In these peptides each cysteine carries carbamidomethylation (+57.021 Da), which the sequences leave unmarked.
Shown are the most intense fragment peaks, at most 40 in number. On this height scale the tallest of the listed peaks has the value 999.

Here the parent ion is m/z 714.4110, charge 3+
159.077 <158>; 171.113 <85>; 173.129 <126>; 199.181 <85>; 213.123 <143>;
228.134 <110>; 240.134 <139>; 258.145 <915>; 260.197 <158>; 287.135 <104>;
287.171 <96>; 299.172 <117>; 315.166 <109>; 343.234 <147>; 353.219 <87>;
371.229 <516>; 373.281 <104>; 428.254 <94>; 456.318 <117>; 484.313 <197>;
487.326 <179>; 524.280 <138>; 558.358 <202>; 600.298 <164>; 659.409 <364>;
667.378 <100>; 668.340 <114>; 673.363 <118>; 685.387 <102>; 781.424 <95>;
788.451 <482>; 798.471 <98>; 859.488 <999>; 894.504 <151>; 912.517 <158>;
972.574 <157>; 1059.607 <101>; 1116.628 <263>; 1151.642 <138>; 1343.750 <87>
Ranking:
  TGVLIGSGIGGLGSIAETANLIK, probability 99%
Chemical formula: C94H165N25O31
Theoretical neutral mass: 2140.2103 Da
Matched intensity: 85%
Bonds covered: 17 of 22
Species: Ruegeria pomeroyi
Neutral mass: 2140.211 Da
Peaks accounted for:
159.077 <158> b2; 171.113 <85> internal IG; 173.129 <126> unknown; 199.181 <85> unknown; 213.123 <143> unknown;
228.134 <110> internal NL; 240.134 <139> b3-H2O; 258.145 <915> b3; 260.197 <158> y2; 287.135 <104> internal TAN;
287.171 <96> unknown; 299.172 <117> internal ANL; 315.166 <109> internal IGSG; 343.234 <147> a4; 353.219 <87> b4-H2O;
371.229 <516> b4; 373.281 <104> y3; 428.254 <94> unknown; 456.318 <117> a5; 484.313 <197> b5;
487.326 <179> y4; 524.280 <138> unknown; 558.358 <202> y5; 600.298 <164> unknown; 659.409 <364> y6;
667.378 <100> b8-H2O; 668.340 <114> unknown; 673.363 <118> unknown; 685.387 <102> b8; 781.424 <95> unknown;
788.451 <482> y7; 798.471 <98> b9; 859.488 <999> y8; 894.504 <151> b11-H2O; 912.517 <158> b11;
972.574 <157> y9; 1059.607 <101> y10; 1116.628 <263> y11; 1151.642 <138> b14-H2O; 1343.750 <87> y14

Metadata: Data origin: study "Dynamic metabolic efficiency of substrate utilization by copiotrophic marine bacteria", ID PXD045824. Species listed for the study: Alteromonas macleodii and Ruegeria pomeroyi DSS-3. The sample: strain: DSS-3; material: cells; medium: acetate. The sample was digested using trypsin. Which instrument? Orbitrap Fusion.